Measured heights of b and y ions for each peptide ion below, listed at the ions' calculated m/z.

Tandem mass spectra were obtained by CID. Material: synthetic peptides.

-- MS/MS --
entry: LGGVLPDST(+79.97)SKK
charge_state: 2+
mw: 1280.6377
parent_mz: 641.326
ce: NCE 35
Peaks
(842.37 m/z, 100) (y7)
(955.45 m/z, 33) (y8)
(327.20 m/z, 30) (b4)
(440.29 m/z, 26) (b5)
(584.78 m/z, 15) (y11^2+)
(556.27 m/z, 12) (y10^2+)
(630.29 m/z, 10) (y5)
(543.25 m/z, 9) (y4)
(745.31 m/z, 8) (y6)
(228.13 m/z, 7) (b3)
(527.76 m/z, 6) (y9^2+)
(478.23 m/z, 5) (y8^2+)
(652.37 m/z, 4) (b7)
(1135.54 m/z, 4) (b11)
(362.24 m/z, 3) (y3)
(421.69 m/z, 3) (y7^2+)
(739.40 m/z, 3) (b8)
(373.16 m/z, 2) (y6^2+)
(275.21 m/z, 1) (y2)
(537.34 m/z, 1) (b6)
(568.27 m/z, 1) (b11^2+)
(1007.44 m/z, 1) (b10)

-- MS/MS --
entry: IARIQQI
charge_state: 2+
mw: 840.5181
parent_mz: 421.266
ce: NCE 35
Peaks
(355.72 m/z, 100) (b6^2+)
(582.37 m/z, 58) (b5)
(710.43 m/z, 30) (b6)
(260.16 m/z, 16) (y2)
(657.40 m/z, 13) (y5)
(341.23 m/z, 10) (b3)
(454.31 m/z, 10) (b4)
(728.44 m/z, 9) (y6)
(185.13 m/z, 6) (b2)
(132.10 m/z, 4) (y1)
(291.69 m/z, 4) (b5^2+)
(364.72 m/z, 4) (y6^2+)
(501.30 m/z, 4) (y4)
(388.22 m/z, 3) (y3)

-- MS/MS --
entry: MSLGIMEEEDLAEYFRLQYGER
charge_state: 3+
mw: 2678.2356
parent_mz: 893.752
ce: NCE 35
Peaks
(1089.49 m/z, 100) (y17^2+)
(1174.55 m/z, 41) (y19^2+)
(1023.97 m/z, 31) (y16^2+)
(959.45 m/z, 15) (y15^2+)
(1146.04 m/z, 14) (y18^2+)
(1274.60 m/z, 8) (y21^2+)
(772.90 m/z, 6) (y12^2+)
(1231.09 m/z, 6) (y20^2+)
(1231.62 m/z, 6) (y9)
(502.27 m/z, 3) (b5)
(616.31 m/z, 3) (y9^2+)
(680.84 m/z, 3) (y10^2+)
(830.41 m/z, 3) (y13^2+)
(716.35 m/z, 2) (y11^2+)
(762.35 m/z, 2) (b7)
(389.19 m/z, 1) (b4)
(633.31 m/z, 1) (b6)
(765.39 m/z, 1) (y6)

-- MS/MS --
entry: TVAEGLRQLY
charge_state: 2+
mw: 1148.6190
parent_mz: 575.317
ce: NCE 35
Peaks
(484.78 m/z, 100) (b9^2+)
(949.51 m/z, 43) (y8)
(855.47 m/z, 31) (b8)
(428.24 m/z, 30) (b8^2+)
(475.26 m/z, 27) (y8^2+)
(968.55 m/z, 27) (b9)
(749.43 m/z, 23) (y6)
(201.12 m/z, 14) (b2)
(182.08 m/z, 11) (y1)
(878.47 m/z, 11) (y7)
(727.41 m/z, 10) (b7)
(295.17 m/z, 8) (y2)
(401.20 m/z, 7) (b4)
(579.32 m/z, 6) (y4)
(272.16 m/z, 5) (b3)
(439.74 m/z, 5) (y7^2+)
(692.41 m/z, 5) (y5)
(423.22 m/z, 4) (y3)
(458.22 m/z, 2) (b5)

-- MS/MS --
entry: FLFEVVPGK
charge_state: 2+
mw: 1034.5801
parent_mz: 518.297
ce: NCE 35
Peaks
(775.43 m/z, 100) (y7)
(301.19 m/z, 38) (y3)
(735.41 m/z, 33) (b6)
(261.16 m/z, 30) (b2)
(400.26 m/z, 16) (y4)
(388.22 m/z, 14) (y7^2+)
(628.37 m/z, 14) (y6)
(499.32 m/z, 10) (y5)
(636.34 m/z, 10) (b5)
(408.23 m/z, 7) (b3)
(537.27 m/z, 5) (b4)
(204.13 m/z, 2) (y2)
(888.52 m/z, 2) (y8)
(832.46 m/z, 1) (b7)
(889.48 m/z, 1) (b8)

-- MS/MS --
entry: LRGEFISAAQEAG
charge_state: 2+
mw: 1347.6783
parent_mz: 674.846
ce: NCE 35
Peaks
(637.33 m/z, 100) (b12^2+)
(601.81 m/z, 81) (b11^2+)
(716.41 m/z, 28) (b6)
(945.52 m/z, 21) (b9)
(874.48 m/z, 18) (b8)
(1073.57 m/z, 16) (b10)
(633.28 m/z, 13) (y7)
(537.29 m/z, 9) (b10^2+)
(803.44 m/z, 9) (b7)
(473.26 m/z, 6) (b9^2+)
(603.32 m/z, 6) (b5)
(475.21 m/z, 5) (y5)
(404.18 m/z, 4) (y4)
(456.26 m/z, 4) (b4)
(546.25 m/z, 4) (y6)
(1202.62 m/z, 3) (b11)
(276.12 m/z, 2) (y3)
(618.30 m/z, 2) (y12^2+)
(746.37 m/z, 2) (y8)
(893.44 m/z, 2) (y9)

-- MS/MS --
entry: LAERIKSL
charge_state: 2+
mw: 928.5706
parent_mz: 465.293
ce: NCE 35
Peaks
(399.75 m/z, 100) (b7^2+)
(711.45 m/z, 89) (b6)
(408.75 m/z, 64) (y7^2+)
(219.13 m/z, 30) (y2)
(745.46 m/z, 23) (y6)
(356.23 m/z, 17) (b6^2+)
(583.36 m/z, 13) (b5)
(816.49 m/z, 13) (y7)
(185.13 m/z, 11) (b2)
(347.23 m/z, 9) (y3)
(373.23 m/z, 9) (y6^2+)
(616.41 m/z, 9) (y5)
(798.48 m/z, 6) (b7)
(470.27 m/z, 4) (b4)
(314.17 m/z, 2) (b3)

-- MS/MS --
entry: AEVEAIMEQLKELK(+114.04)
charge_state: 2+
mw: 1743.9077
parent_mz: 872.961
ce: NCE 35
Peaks
(1484.77 m/z, 100) (b13)
(1132.60 m/z, 79) (y8)
(631.38 m/z, 75) (y4)
(1001.46 m/z, 70) (b9)
(744.46 m/z, 56) (y5)
(1114.54 m/z, 52) (b10)
(613.32 m/z, 38) (b6)
(1371.68 m/z, 36) (b12)
(261.16 m/z, 33) (y1)
(1245.69 m/z, 26) (y9)
(374.24 m/z, 25) (y2)
(500.24 m/z, 19) (b5)
(1316.72 m/z, 14) (y10)
(772.92 m/z, 12) (y12^2+)
(503.28 m/z, 11) (y3)
(723.39 m/z, 11) (y11^2+)
(300.16 m/z, 9) (b3)
(429.20 m/z, 7) (b4)
(686.34 m/z, 6) (b12^2+)
(837.44 m/z, 6) (y13^2+)
(1242.64 m/z, 6) (b11)
(742.89 m/z, 5) (b13^2+)
(501.28 m/z, 4) (y7^2+)
(658.87 m/z, 3) (y10^2+)
(1445.77 m/z, 3) (y11)
(621.82 m/z, 2) (b11^2+)
(566.81 m/z, 1) (y8^2+)

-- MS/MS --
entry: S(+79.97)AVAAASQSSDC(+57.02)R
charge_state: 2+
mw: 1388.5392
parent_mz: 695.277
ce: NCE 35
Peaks
(1052.44 m/z, 100) (y10)
(338.11 m/z, 90) (b3)
(638.25 m/z, 90) (b7)
(910.37 m/z, 88) (y8)
(537.21 m/z, 74) (y4)
(839.33 m/z, 63) (y7)
(624.24 m/z, 60) (y5)
(981.41 m/z, 55) (y9)
(752.30 m/z, 35) (y6)
(576.26 m/z, 27) (y11^2+)
(335.15 m/z, 26) (y2)
(450.18 m/z, 23) (y3)
(480.19 m/z, 23) (b5)
(409.15 m/z, 16) (b4)
(526.72 m/z, 11) (y10^2+)
(1055.40 m/z, 10) (b11)
(551.22 m/z, 9) (b6)
(766.31 m/z, 9) (b8)
(853.35 m/z, 6) (b9)
(491.21 m/z, 5) (y9^2+)
(611.78 m/z, 5) (y12^2+)
(1215.43 m/z, 5) (b12)
(455.69 m/z, 3) (y8^2+)
(940.38 m/z, 3) (b10)

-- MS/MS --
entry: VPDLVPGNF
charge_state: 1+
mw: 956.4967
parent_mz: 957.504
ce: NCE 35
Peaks
(434.20 m/z, 100) (y4)
(524.31 m/z, 92) (b5)
(425.24 m/z, 30) (b4)
(792.43 m/z, 20) (b8)
(533.27 m/z, 8) (y5)
(312.16 m/z, 4) (b3)
(858.44 m/z, 4) (y8)
(678.38 m/z, 3) (b7)
(646.36 m/z, 2) (y6)
(280.13 m/z, 1) (y2)
(337.15 m/z, 1) (y3)
(621.36 m/z, 1) (b6)